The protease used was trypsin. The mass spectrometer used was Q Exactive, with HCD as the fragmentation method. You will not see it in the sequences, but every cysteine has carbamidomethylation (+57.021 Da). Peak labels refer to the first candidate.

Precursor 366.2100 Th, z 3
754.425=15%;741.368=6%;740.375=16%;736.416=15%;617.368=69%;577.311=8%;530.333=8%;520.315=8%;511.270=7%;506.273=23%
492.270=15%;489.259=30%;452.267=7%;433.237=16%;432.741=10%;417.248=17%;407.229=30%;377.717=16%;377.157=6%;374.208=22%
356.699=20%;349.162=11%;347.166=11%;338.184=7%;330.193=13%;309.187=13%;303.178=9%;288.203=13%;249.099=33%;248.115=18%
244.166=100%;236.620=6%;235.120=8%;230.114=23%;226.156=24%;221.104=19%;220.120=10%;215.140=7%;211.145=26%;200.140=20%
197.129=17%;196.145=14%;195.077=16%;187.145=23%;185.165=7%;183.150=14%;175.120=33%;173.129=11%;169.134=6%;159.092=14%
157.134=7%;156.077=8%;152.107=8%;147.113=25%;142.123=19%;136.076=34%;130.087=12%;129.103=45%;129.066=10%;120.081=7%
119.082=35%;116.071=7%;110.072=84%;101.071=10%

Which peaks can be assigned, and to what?
mz,ion
101.071,immonium Q
110.072,immonium H
129.103,y1-H2O+
130.087,y1-NH3+
136.076,immonium Y
147.113,y1+
183.150,internal PL-CO
187.145,a2+
197.129,b2-H2O+
211.145,internal PL
215.140,b2+
226.156,y2-H2O+
230.114,internal TQ
235.120,internal HP
244.166,y2+
309.187,y5++
374.208,internal PLY
377.717,y6++
407.229,y3+
433.237,y7-NH3++
492.270,y8++
511.270,internal HPLY
520.315,y4+
577.311,b5+
617.368,y5+
754.425,y6+

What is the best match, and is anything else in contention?
* LTQHPLYPK (0.99)

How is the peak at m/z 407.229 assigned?
m/z 407.229 is assigned as y3+, that is, the last 3 residues (YPK), charge 1+.

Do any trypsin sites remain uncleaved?
None.

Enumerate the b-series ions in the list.
b2 and b5.

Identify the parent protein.
Small ribosomal subunit protein uS17c (AXG93_2490s1060, A0A176W5K7), residues 24 to 32.